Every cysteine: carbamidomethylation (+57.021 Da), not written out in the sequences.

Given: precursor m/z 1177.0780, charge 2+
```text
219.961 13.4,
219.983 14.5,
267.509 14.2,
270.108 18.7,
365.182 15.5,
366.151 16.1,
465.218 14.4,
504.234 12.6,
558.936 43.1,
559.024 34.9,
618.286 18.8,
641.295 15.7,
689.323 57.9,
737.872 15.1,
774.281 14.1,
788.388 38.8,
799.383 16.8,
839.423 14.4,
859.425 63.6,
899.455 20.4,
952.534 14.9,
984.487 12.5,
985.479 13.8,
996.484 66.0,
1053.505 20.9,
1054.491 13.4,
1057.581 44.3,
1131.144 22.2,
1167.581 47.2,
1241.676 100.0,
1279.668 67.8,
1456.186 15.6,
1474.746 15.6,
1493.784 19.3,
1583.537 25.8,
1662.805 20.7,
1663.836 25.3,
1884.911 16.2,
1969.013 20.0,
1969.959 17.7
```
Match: (ac)-QTIGNSCGTIGLIHAVANNQDK
Match probability: 0.90
Alternative assignments: none in contention
Elemental formula: C97H161N31O35S | Mass error: -3.3 ppm | Source protein: Ubiquitin carboxyl-terminal hydrolase isozyme L1 (UCHL1, P09936) | Organism: Homo sapiens | Precursor neutral mass: 2352.141 Da
Annotation: {"y4": 504.234, "y5": 618.286, "y6": 689.323, "y7": 788.388, "y8": 859.425, "y9": 996.484, "y12": 1279.668, "y14": 1493.784, "y17^2": 899.455}

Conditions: Organism(s): Homo sapiens. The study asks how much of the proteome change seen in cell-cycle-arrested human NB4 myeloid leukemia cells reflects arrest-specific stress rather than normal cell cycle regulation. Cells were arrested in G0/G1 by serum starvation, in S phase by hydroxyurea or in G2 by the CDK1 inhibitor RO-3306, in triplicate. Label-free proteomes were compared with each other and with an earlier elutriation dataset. Recorded for this sample: strain: NB4; material: cells; medium: RPMI-1640; method: label-free nanoLC-MS/MS, Q Exactive, Top10 HCD. The protein sample was treated with trypsin for digestion. Fragmentation: HCD.